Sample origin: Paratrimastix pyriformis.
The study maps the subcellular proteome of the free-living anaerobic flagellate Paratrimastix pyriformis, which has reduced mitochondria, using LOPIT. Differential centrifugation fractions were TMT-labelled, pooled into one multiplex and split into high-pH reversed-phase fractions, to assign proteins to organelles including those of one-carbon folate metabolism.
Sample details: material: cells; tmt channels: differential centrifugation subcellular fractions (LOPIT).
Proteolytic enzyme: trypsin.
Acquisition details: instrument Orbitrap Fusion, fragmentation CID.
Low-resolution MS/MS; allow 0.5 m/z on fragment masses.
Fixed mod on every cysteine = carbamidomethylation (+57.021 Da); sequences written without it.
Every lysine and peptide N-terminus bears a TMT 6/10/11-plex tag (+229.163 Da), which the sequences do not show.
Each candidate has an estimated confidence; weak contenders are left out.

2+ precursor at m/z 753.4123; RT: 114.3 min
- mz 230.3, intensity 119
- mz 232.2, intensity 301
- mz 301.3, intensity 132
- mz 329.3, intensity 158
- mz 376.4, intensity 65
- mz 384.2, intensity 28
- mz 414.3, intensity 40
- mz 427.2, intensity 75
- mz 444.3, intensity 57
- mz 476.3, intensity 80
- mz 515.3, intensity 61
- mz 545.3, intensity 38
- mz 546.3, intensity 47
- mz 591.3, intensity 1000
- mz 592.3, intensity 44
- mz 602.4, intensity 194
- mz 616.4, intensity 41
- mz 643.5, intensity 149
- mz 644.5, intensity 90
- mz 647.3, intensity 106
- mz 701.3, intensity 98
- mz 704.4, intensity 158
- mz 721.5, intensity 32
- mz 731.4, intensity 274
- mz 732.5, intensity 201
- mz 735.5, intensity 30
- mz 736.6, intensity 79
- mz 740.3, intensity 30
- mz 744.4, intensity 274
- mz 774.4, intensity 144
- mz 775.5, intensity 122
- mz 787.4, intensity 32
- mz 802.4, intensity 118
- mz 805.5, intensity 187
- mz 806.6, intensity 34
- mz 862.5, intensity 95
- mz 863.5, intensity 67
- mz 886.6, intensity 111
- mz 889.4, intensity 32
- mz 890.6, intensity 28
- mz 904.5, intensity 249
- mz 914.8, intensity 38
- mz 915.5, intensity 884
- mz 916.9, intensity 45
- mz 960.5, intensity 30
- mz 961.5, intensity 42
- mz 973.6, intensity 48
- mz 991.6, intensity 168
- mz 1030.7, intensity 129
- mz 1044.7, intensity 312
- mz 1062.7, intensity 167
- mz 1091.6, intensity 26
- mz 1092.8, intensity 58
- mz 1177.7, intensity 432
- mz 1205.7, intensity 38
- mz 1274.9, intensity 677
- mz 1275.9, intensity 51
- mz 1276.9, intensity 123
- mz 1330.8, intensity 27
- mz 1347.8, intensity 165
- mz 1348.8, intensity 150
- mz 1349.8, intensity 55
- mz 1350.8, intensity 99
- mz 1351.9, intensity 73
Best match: VFDLTVSAPDGR
Reliability: 0.99
Alternatives: nothing close
Molecular formula: C64[13C]4H109N16[15N]O21
Monoisotopic mass: 1504.8088 Da
Explained intensity: 69%
Cleavages seen: 9 of 11
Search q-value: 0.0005
Protein: Uncharacterized protein (PAPYR_3225, A0ABQ8UN28)
Measured neutral mass: 1504.810 Da
Peak assignments:
232.2	y2 +GR
444.3	y4 +PD
515.3	y5 +A
602.4	y6 +S
701.3	y7 +V
802.4	y8 +T
915.5	y9 +L
1030.7	y10 +D
1177.7	y11 +F
329.3	b1 +V
476.3	b2 +F
591.3	b3 +D
704.4	b4 +L
805.5	b5 +T
904.5	b6 +V
991.6	b7 +S
1062.7	b8 +A
1274.9	b10 +PD
427.2	y4-NH3
787.4	b5-H2O
886.6	b6-H2O
973.6	b7-H2O
1044.7	b8-H2O
301.3	a1
744.4	precursor-H2O²⁺
592.3	b3+i
806.6	b5+i
1275.9	b10+i